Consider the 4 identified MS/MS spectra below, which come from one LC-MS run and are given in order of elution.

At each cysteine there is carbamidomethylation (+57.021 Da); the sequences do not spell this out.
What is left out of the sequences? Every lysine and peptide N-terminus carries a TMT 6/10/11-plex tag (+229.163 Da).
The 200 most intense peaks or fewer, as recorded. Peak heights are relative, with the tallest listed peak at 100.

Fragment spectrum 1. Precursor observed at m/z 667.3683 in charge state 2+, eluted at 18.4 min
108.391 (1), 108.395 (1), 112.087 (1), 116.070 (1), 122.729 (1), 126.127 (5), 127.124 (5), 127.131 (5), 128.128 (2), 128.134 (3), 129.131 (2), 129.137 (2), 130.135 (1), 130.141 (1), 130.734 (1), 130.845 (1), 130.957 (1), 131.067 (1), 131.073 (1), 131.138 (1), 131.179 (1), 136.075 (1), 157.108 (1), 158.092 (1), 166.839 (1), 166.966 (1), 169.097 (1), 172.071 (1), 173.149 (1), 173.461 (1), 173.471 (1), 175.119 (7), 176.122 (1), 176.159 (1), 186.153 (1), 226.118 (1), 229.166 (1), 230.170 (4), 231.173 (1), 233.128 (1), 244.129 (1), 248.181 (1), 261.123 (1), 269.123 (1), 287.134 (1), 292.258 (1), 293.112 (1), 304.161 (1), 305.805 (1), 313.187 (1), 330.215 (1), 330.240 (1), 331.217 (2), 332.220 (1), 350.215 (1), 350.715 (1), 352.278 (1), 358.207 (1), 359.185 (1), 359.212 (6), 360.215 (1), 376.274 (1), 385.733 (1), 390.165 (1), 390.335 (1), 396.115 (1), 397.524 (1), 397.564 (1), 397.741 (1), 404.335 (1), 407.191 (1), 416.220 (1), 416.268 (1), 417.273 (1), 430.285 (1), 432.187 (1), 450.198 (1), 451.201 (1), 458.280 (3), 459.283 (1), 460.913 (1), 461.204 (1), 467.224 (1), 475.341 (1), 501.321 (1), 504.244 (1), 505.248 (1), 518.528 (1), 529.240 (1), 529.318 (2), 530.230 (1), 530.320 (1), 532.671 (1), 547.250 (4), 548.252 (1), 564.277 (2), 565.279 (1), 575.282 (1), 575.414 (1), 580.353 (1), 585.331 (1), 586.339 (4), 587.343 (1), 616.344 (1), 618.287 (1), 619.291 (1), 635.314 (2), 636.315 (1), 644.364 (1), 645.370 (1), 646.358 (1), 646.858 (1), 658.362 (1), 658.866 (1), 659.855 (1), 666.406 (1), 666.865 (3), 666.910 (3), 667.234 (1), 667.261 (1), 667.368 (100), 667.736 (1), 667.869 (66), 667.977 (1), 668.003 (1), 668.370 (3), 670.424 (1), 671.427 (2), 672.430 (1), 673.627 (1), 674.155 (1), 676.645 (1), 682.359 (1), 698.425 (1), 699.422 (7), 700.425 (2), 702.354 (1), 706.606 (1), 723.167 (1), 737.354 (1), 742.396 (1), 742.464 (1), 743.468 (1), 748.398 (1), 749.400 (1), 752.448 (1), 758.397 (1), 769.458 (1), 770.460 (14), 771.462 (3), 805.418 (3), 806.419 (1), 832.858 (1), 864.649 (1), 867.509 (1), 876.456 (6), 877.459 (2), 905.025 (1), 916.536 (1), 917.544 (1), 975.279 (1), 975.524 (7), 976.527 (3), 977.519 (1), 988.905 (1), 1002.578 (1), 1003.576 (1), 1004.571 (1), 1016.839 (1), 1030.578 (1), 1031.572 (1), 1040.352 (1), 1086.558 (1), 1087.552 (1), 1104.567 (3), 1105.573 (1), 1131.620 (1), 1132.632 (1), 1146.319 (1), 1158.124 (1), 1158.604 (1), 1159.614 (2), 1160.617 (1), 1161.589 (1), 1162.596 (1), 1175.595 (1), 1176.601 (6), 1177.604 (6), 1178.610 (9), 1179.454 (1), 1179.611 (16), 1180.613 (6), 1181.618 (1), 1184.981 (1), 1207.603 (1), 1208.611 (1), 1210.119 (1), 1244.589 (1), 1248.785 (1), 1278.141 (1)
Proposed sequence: EVAGLAPYER
Match probability: 99%
Modifications: only the fixed ones | Mass error: -1.5 ppm | Explained intensity: 79% | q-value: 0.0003 | Protein match: 60S ribosomal protein L36 (CTHT_0054170, G0SBN1)
Matched peaks: 112.09 [imm R-NH3], 126.13 [tag reporter], 127.12 [tag reporter], 127.13 [tag reporter], 128.13 [tag reporter], 128.13 [tag reporter], 129.13 [tag reporter], 129.14 [tag reporter], 130.14 [tag reporter], 130.14 [tag reporter], 131.14 [tag reporter], 136.08 [imm Y], 157.11 [y1-H2O], 158.09 [y1-NH3], 169.10 [int AP], 175.12 [y1], 176.12 [y1+i], 230.17 [cleaved tag], 231.17 [cleaved tag+i], 233.13 [int PY-CO], 261.12 [int PY], 287.13 [y2-NH3], 293.11 [int YE], 304.16 [y2], 313.19 [int AGLA], 331.22 [a1], 332.22 [a1+i], 359.21 [b1], 360.22 [b1+i], 390.17 [int PYE], 430.29 [a2], 450.20 [y3-NH3], 451.20 [y3-NH3+i], 458.28 [b2], 459.28 [b2+i], 461.20 [int APYE], 467.22 [y3], 501.32 [a3], 529.32 [b3], 530.32 [b3+i], 547.25 [y4-NH3], 548.25 [y4-NH3+i], 564.28 [y4], 565.28 [y4+i], 586.34 [b4], 587.34 [b4+i], 618.29 [y5-NH3], 619.29 [y5-NH3+i], 635.31 [y5], 636.32 [y5+i], 658.36 [precursor-H2O^2], 658.87 [precursor-H2O^2+i], 667.37 [precursor^2], 667.87 [precursor^2+i], 668.37 [precursor^2+2i], 671.43 [a5], 672.43 [a5+i], 699.42 [b5], 700.43 [b5+i], 742.46 [a6], 743.47 [a6+i], 748.40 [y6], 749.40 [y6+i], 752.45 [b6-H2O], 770.46 [b6], 771.46 [b6+i], 805.42 [y7], 806.42 [y7+i], 867.51 [b7], 876.46 [y8], 877.46 [y8+i], 975.52 [y9], 976.53 [y9+i], 1002.58 [a8], 1003.58 [a8+i], 1004.57 [a8+2i], 1030.58 [b8], 1131.62 [a9], 1132.63 [a9+i], 1159.61 [b9], 1160.62 [b9+i]

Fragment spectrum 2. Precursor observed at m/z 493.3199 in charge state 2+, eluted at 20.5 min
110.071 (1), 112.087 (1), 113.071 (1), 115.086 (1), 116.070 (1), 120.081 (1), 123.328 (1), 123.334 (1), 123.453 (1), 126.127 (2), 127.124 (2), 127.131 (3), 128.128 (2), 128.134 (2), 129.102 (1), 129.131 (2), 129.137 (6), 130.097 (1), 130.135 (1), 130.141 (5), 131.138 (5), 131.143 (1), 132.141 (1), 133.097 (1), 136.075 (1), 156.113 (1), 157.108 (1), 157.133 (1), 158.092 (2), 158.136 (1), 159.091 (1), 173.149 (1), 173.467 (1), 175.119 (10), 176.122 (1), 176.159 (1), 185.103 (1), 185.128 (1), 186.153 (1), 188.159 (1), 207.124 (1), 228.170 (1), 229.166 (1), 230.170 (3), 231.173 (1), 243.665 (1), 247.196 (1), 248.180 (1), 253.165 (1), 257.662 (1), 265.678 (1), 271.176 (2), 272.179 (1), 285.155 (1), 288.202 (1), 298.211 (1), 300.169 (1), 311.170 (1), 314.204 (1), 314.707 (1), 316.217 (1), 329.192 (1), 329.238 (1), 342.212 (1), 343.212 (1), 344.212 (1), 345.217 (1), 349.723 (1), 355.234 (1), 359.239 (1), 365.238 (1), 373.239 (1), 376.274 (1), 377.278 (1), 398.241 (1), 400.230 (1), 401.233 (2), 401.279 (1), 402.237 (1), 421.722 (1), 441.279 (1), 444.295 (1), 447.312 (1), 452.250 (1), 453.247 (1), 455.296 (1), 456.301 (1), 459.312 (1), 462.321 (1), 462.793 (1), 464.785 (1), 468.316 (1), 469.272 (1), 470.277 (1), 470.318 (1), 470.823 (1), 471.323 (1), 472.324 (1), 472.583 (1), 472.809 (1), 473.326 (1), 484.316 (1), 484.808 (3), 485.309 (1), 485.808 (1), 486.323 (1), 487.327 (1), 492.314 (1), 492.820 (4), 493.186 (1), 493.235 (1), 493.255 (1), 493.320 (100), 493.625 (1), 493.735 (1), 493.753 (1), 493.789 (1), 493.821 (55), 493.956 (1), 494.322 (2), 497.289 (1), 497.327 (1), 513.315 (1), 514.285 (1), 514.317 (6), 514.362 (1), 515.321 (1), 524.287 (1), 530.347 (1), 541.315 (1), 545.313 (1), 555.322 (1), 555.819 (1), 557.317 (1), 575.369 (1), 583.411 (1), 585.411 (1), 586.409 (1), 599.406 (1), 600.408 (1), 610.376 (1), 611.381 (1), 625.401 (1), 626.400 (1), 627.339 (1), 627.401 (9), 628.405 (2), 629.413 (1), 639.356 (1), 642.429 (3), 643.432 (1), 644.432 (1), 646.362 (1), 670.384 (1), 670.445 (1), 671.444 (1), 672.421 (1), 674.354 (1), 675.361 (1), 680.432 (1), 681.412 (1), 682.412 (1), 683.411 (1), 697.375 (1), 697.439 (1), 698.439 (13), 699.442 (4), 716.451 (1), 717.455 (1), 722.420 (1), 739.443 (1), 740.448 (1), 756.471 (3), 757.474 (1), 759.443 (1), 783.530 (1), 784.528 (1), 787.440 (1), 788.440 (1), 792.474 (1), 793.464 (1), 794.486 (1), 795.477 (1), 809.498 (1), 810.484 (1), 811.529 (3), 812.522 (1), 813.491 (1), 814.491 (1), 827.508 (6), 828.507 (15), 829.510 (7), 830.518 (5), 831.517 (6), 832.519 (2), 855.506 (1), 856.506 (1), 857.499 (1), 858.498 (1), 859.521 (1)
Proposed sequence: NGILALR
Match probability: 99%
Modifications: only the fixed ones | Mass error: -3.1 ppm | Explained intensity: 62% | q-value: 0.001 | Protein match: T-complex protein 1 subunit zeta (CTHT_0019120, G0S2Z9)
Matched peaks: 112.09 [imm R-NH3], 126.13 [tag reporter], 127.12 [tag reporter], 127.13 [tag reporter], 128.13 [tag reporter], 128.13 [tag reporter], 129.13 [tag reporter], 129.14 [tag reporter], 130.14 [tag reporter], 130.14 [tag reporter], 131.14 [tag reporter], 131.14 [tag reporter], 132.14 [tag reporter+i], 157.11 [y1-H2O], 157.13 [int LA-CO], 158.09 [y1-NH3], 158.14 [int LA-CO+i], 175.12 [y1], 176.12 [y1+i], 185.13 [int LA], 230.17 [cleaved tag], 231.17 [cleaved tag+i], 271.18 [y2-NH3], 272.18 [y2-NH3+i], 288.20 [y2], 298.21 [int ILA], 316.22 [a1], 342.21 [y3-NH3], 343.21 [y3-NH3+i], 344.21 [b1], 345.22 [b1+i], 355.23 [int GILA], 359.24 [y3], 373.24 [a2], 401.23 [b2], 402.24 [b2+i], 455.30 [y4-NH3], 456.30 [y4-NH3+i], 472.32 [y4], 473.33 [y4+i], 484.32 [precursor-H2O^2], 484.81 [precursor-NH3^2], 485.31 [precursor-NH3^2+i], 485.81 [precursor-NH3^2+2i], 486.32 [a3], 487.33 [a3+i], 493.32 [precursor^2], 497.29 [b3-NH3], 514.32 [b3], 515.32 [b3+i], 585.41 [y5], 586.41 [y5+i], 599.41 [a4], 600.41 [a4+i], 610.38 [b4-NH3], 611.38 [b4-NH3+i], 625.40 [y6-NH3], 627.40 [b4], 628.41 [b4+i], 629.41 [b4+2i], 642.43 [y6], 643.43 [y6+i], 644.43 [y6+2i], 670.45 [a5], 671.44 [a5+i], 680.43 [b5-H2O], 681.41 [b5-NH3], 682.41 [b5-NH3+i], 683.41 [b5-NH3+2i], 698.44 [b5], 699.44 [b5+i], 783.53 [a6], 784.53 [a6+i], 811.53 [b6]

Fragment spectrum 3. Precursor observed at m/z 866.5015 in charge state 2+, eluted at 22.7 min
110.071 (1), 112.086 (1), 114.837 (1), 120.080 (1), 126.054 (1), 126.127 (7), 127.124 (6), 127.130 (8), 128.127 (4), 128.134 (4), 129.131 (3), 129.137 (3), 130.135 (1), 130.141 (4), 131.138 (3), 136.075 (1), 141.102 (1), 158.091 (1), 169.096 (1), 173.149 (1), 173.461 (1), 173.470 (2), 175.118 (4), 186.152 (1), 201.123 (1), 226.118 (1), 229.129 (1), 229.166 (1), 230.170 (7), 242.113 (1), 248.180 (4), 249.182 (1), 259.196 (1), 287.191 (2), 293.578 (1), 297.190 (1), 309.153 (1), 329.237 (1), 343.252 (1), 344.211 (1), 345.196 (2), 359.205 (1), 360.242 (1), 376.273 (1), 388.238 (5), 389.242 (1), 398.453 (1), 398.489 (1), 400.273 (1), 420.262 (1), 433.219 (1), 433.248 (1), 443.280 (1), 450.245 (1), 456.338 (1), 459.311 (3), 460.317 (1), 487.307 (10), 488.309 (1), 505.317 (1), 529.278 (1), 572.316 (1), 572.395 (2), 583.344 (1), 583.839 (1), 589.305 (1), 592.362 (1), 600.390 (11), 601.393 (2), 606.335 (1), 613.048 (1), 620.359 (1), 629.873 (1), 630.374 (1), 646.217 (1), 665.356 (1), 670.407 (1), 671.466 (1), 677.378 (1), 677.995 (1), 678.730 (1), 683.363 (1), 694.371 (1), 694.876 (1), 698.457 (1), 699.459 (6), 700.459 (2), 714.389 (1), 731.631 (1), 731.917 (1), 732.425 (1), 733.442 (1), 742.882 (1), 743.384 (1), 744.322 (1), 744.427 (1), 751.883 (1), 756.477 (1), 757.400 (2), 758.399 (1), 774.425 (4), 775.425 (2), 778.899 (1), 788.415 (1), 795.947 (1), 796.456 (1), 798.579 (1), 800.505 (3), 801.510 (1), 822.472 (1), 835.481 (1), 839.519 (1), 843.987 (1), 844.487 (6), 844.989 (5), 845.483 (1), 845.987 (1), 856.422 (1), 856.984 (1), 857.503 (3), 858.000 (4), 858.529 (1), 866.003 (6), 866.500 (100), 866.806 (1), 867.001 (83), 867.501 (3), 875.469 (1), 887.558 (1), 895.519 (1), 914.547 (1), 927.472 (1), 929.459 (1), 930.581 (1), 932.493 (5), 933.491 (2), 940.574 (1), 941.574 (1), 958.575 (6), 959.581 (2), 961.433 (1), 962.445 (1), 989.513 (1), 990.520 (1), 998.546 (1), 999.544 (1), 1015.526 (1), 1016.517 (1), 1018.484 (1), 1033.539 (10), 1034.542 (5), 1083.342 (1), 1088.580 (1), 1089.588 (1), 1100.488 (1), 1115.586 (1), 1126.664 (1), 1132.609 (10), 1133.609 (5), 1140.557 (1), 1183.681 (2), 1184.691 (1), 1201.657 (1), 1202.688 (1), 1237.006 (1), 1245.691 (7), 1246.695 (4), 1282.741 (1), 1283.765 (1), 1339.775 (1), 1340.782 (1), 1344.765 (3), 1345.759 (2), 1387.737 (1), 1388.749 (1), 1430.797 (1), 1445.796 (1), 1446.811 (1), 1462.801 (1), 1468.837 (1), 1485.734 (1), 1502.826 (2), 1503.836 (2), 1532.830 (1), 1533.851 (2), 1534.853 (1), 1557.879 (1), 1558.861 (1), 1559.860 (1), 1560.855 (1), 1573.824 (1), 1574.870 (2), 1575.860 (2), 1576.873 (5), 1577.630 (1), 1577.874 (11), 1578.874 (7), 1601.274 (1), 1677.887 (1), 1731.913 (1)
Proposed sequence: GTVIVTGTPAGVGFAR
Match probability: 99%
Modifications: only the fixed ones | Mass error: +0.1 ppm | Explained intensity: 76% | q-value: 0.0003 | Protein match: Fumarylacetoacetase-like C-terminal domain-containing protein (CTHT_0034080, G0S640)
Matched peaks: 112.09 [imm R-NH3], 120.08 [imm F], 126.13 [tag reporter], 127.12 [tag reporter], 127.13 [tag reporter], 128.13 [tag reporter], 128.13 [tag reporter], 129.13 [tag reporter], 129.14 [tag reporter], 130.14 [tag reporter], 130.14 [tag reporter], 131.14 [tag reporter], 141.10 [int PA-CO], 158.09 [y1-NH3], 169.10 [int PA], 175.12 [y1], 201.12 [int TV], 226.12 [int PAG], 229.13 [y2-NH3], 230.17 [cleaved tag], 259.20 [a1], 287.19 [b1], 360.24 [a2], 388.24 [b2], 389.24 [b2+i], 433.22 [y4-NH3], 450.25 [y4], 459.31 [a3], 460.32 [a3+i], 487.31 [b3], 488.31 [b3+i], 529.28 [int PAGVGF], 572.40 [a4], 589.31 [y6-NH3], 600.39 [b4], 601.39 [b4+i], 606.34 [y6], 671.47 [a5], 677.38 [y7], 699.46 [b5], 700.46 [b5+i], 757.40 [y8-NH3], 758.40 [y8-NH3+i], 774.43 [y8], 775.43 [y8+i], 800.51 [b6], 801.51 [b6+i], 839.52 [b7-H2O], 866.50 [precursor^2], 867.00 [precursor^2+i], 867.50 [precursor^2+2i], 875.47 [y9], 930.58 [a8], 932.49 [y10], 933.49 [y10+i], 958.58 [b8], 959.58 [b8+i], 1015.53 [y11-H2O], 1016.52 [y11-NH3], 1033.54 [y11], 1034.54 [y11+i], 1115.59 [y12-NH3], 1126.66 [b10], 1132.61 [y12], 1133.61 [y12+i], 1183.68 [b11], 1184.69 [b11+i], 1245.69 [y13], 1246.70 [y13+i], 1339.78 [b13], 1340.78 [b13+i], 1344.77 [y14], 1345.76 [y14+i], 1445.80 [y15], 1446.81 [y15+i], 1468.84 [b14-H2O], 1557.88 [b15]

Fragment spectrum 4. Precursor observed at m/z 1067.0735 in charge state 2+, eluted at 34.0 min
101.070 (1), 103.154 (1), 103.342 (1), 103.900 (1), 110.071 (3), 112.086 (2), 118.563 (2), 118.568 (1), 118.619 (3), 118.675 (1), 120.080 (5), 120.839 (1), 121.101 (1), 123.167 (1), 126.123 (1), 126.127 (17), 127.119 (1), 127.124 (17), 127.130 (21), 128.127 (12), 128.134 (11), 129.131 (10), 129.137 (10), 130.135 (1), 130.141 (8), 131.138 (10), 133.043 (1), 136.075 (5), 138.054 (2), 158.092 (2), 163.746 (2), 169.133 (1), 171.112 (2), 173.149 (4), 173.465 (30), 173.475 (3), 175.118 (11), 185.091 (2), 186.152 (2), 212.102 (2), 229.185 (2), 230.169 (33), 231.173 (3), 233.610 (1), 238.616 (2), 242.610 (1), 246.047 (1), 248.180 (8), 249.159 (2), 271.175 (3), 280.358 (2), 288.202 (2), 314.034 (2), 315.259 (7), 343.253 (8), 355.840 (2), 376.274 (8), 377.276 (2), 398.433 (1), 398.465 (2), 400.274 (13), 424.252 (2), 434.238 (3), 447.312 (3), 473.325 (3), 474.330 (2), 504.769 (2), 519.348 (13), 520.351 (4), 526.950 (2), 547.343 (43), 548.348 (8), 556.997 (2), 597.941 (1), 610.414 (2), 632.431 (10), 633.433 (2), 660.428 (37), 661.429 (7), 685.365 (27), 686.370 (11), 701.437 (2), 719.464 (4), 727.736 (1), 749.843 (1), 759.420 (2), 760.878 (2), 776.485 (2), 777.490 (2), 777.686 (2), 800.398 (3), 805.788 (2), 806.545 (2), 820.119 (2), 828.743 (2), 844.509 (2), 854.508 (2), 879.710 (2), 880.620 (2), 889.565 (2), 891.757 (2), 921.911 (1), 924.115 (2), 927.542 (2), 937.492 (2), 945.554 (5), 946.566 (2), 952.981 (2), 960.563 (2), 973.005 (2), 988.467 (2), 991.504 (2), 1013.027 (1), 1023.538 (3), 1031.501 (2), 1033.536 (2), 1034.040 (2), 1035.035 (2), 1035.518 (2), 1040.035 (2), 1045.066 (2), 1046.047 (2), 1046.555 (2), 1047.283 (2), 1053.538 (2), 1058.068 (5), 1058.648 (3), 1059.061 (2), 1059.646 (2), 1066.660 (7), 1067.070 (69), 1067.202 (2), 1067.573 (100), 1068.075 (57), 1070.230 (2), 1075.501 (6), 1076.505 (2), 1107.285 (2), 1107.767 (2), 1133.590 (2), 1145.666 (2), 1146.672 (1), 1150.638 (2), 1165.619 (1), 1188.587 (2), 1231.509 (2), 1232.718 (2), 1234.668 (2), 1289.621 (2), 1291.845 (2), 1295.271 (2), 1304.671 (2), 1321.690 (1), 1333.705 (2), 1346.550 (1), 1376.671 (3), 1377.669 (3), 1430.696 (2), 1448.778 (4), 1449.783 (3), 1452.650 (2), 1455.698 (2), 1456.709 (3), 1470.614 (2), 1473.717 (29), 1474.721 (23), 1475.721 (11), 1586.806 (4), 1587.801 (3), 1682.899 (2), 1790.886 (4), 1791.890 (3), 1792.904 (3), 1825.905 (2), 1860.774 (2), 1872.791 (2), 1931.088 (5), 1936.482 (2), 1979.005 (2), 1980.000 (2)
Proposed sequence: LGFLPSTLSSTDSFYLR
Match probability: 99%
Modifications: only the fixed ones | Mass error: -1.5 ppm | Explained intensity: 75% | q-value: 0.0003 | Protein match: 3-phytase (CTHT_0069970, G0SHG8)
Matched peaks: 112.09 [imm R-NH3], 120.08 [imm F], 126.12 [tag reporter], 126.13 [tag reporter], 127.12 [tag reporter], 127.12 [tag reporter], 127.13 [tag reporter], 128.13 [tag reporter], 128.13 [tag reporter], 129.13 [tag reporter], 129.14 [tag reporter], 130.14 [tag reporter], 130.14 [tag reporter], 131.14 [tag reporter], 136.08 [imm Y], 158.09 [y1-NH3], 175.12 [y1], 185.09 [int PS], 230.17 [cleaved tag], 231.17 [cleaved tag+i], 271.18 [y2-NH3], 288.20 [y2], 315.26 [a1], 343.25 [b1], 400.27 [b2], 434.24 [y3-NH3], 519.35 [a3], 520.35 [a3+i], 547.34 [b3], 548.35 [b3+i], 632.43 [a4], 633.43 [a4+i], 660.43 [b4], 661.43 [b4+i], 685.37 [y5], 686.37 [y5+i], 800.40 [y6], 844.51 [b6], 927.54 [b7-H2O], 945.55 [b7], 946.57 [b7+i], 988.47 [y8], 1058.07 [precursor-H2O^2], 1058.65 [b8], 1059.65 [b8+i], 1067.07 [precursor^2], 1067.57 [precursor^2+i], 1068.08 [precursor^2+2i], 1075.50 [y9], 1076.51 [y9+i], 1145.67 [b9], 1146.67 [b9+i], 1188.59 [y10], 1232.72 [b10], 1289.62 [y11], 1376.67 [y12], 1377.67 [y12+i], 1448.78 [b12], 1449.78 [b12+i], 1455.70 [y13-H2O], 1456.71 [y13-H2O+i], 1473.72 [y13], 1474.72 [y13+i], 1475.72 [y13+2i], 1586.81 [y14], 1587.80 [y14+i], 1790.89 [y16], 1791.89 [y16+i], 1792.90 [y16+2i]

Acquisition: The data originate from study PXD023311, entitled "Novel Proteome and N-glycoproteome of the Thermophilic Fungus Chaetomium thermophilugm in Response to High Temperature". The sample is from Thermochaetoides thermophila. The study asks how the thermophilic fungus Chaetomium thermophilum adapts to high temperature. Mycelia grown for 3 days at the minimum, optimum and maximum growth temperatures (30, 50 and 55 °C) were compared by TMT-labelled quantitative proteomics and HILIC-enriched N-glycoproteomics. Sample conditions: strain: CGMCC 3.17990; material: mycelium; medium: CCM medium; time: 3 days growth; temperature: 30, 50 and 55 °C mixed in one TMT set; fraction: 12. Digestion was done with trypsin. For these measurements the instrument was Q Exactive Plus and fragmentation was done by HCD.